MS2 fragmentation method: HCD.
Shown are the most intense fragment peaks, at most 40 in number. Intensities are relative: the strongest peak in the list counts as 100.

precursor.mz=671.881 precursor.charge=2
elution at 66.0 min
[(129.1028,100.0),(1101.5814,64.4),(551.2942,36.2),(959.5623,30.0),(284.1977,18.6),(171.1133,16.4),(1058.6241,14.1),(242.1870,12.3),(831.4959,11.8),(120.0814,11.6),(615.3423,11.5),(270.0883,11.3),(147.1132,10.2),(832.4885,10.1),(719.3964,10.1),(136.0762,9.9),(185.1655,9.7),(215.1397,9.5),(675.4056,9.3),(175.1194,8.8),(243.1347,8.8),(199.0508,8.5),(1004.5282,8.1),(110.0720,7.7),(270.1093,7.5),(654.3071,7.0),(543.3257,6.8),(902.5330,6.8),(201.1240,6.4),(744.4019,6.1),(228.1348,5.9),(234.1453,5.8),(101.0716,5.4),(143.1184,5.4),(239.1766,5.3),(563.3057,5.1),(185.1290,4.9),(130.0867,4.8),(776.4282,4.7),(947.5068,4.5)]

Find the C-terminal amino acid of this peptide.
Lysine, written K.

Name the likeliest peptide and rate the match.
IKPGDLGVDLTSK (high, 99%)

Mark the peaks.
129.10 → y1-H2O
1101.58 → y11
551.29 → y11²⁺
242.19 → b2
615.34 → y12²⁺
147.11 → y1
719.40 → y7
1004.53 → y10
270.11 → internal-PGD
234.15 → y2
563.31 → y5
130.09 → y1-NH3
947.51 → y9
Likely also present: VAIVGAGVSGLASIK/2 at m/z 671.41, with b2 171.11, b3 284.20, y7 675.41, y9 831.50, y10 902.53, y12 1058.62